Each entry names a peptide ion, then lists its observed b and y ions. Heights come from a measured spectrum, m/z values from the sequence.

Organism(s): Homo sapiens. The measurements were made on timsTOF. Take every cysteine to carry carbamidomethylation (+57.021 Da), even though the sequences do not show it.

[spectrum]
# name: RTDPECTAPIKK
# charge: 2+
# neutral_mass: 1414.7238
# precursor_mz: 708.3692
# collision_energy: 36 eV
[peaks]
- 931.394; 1.00 [b8]
- 1043.555; 0.60 [y9]
- 373.183; 0.55 [b3]
- 275.208; 0.50 [y2]
- 388.292; 0.35 [y3]
- 860.357; 0.25 [b7]
- 1141.531; 0.24 [b10]
- 485.345; 0.20 [y4]

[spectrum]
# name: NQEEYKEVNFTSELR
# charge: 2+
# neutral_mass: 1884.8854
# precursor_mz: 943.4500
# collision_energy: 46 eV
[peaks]
- 1094.548; 1.00 [y9]
- 866.437; 0.88 [y7]
- 752.394; 0.82 [y6]
- 664.257; 0.78 [b5]
- 372.151; 0.66 [b3]
- 501.194; 0.60 [b4]
- 921.395; 0.58 [b7]
- 1134.506; 0.52 [b9]
- 965.505; 0.42 [y8]
- 243.109; 0.27 [b2]

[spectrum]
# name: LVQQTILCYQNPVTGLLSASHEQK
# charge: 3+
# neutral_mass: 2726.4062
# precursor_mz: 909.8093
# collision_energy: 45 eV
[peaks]
- 966.468; 1.00 [y17^2+]
- 886.452; 0.95 [y16^2+]
- 740.891; 0.94 [y14^2+]
- 1130.076; 0.94 [y20^2+]
- 683.409; 0.92 [b6]
- 628.305; 0.78 [y5]
- 341.218; 0.75 [b3]
- 1023.010; 0.72 [y18^2+]
- 683.870; 0.71 [y13^2+]
- 1012.542; 0.62 [y9]
- 1069.564; 0.61 [y10]
- 786.374; 0.58 [y7]
- 899.458; 0.58 [y8]
- 804.921; 0.53 [y15^2+]
- 541.273; 0.50 [y4]
- 1480.775; 0.47 [y14]
- 699.342; 0.43 [y6]
- 956.523; 0.43 [b8]
- 535.285; 0.30 [y10^2+]
- 1366.733; 0.27 [y13]
- 1170.611; 0.22 [y11]
- 1269.680; 0.18 [y12]
- 570.325; 0.09 [b5]